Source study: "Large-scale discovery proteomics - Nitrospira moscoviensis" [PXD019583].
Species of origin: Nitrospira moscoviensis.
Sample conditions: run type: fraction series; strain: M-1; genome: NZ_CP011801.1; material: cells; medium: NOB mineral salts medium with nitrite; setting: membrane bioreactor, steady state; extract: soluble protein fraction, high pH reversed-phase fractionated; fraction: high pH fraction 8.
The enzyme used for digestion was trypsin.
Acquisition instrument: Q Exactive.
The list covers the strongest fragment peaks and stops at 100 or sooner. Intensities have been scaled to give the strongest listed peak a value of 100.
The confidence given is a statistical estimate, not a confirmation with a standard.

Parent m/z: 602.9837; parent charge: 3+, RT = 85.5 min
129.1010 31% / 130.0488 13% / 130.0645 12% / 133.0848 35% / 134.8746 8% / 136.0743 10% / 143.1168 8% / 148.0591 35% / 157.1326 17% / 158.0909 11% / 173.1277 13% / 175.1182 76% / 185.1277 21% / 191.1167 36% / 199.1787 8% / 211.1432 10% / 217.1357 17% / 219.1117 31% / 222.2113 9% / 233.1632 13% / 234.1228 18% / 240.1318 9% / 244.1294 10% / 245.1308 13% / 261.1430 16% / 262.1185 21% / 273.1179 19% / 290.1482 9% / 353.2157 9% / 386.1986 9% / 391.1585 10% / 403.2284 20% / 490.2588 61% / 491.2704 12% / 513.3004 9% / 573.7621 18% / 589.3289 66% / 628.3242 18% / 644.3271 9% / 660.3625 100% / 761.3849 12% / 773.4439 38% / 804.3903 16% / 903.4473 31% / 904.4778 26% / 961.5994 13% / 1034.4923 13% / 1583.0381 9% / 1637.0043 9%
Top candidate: NFEKDGLVMLAVSIDR, 0.99
Calculated monoisotopic mass: 1805.9346 Da; Mass error: -2.9 ppm; Intensity explained: 60%; Cleavages seen: 11 of 15; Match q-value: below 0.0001; Stretches of unproven order: N1-F2, K4-L7
Labelled peaks: 157.1326 (internal LA-CO), 158.0909 (y1-NH3), 175.1182 (y1), 185.1277 (internal LA), 217.1357 (internal ML-CO), 234.1228 (a2), 244.1294 (internal KD), 245.1308 (internal ML), 262.1185 (b2), 273.1179 (y2-NH3), 290.1482 (y2), 386.1986 (y3-NH3), 391.1585 (b3), 403.2284 (y3), 490.2588 (y4), 589.3289 (y5), 660.3625 (y6), 773.4439 (y7), 804.3903 (b7), 903.4473 (b8), 904.4778 (y8), 1034.4923 (b9)